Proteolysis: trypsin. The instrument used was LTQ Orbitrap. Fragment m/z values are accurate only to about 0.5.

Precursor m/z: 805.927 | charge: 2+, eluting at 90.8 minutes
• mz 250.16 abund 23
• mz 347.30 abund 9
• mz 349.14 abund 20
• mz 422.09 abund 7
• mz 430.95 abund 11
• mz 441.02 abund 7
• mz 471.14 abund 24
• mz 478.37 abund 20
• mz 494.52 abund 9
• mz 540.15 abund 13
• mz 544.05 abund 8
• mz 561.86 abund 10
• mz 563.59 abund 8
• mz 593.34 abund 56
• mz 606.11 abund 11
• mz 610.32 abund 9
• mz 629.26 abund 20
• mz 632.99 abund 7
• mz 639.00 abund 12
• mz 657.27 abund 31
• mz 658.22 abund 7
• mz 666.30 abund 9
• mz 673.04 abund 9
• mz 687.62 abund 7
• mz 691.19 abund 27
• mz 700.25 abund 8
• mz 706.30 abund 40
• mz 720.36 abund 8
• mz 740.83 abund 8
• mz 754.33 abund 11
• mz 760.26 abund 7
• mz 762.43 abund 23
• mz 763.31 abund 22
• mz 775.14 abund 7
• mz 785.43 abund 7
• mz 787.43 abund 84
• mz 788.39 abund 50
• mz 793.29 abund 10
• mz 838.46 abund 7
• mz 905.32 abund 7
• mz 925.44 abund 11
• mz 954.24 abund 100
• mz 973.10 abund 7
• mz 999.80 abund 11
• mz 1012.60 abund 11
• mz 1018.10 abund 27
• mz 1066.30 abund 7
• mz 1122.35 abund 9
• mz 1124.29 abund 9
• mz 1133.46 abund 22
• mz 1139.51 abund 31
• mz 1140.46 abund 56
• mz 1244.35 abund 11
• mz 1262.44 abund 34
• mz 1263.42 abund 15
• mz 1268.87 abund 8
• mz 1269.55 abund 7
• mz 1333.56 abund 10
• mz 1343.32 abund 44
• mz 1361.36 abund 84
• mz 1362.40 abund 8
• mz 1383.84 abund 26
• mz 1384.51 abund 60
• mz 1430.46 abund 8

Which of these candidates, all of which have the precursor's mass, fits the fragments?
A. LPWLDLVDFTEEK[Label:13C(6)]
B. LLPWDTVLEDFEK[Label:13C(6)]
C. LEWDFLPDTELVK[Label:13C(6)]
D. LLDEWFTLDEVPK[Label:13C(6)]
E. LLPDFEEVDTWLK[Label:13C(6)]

Pick D, LLDEWFTLDEVPK[Label:13C(6)].

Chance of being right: 99%
Fragment ions: 250.16 = y2; 349.14 = y3; 478.37 = y4; 593.34 = y5; 706.30 = y6; 954.24 = y8; 1140.46 = y9; 1269.55 = y10; 1384.51 = y11; 471.14 = b4; 657.27 = b5; 905.32 = b7; 1133.46 = b9; 1262.44 = b10; 1361.36 = b11; 561.86 = y9-H2O²⁺; 1244.35 = b10-H2O; 629.26 = a5; 1333.56 = a11; 658.22 = b5 iso1; 1263.42 = b10 iso1; 1362.40 = b11 iso1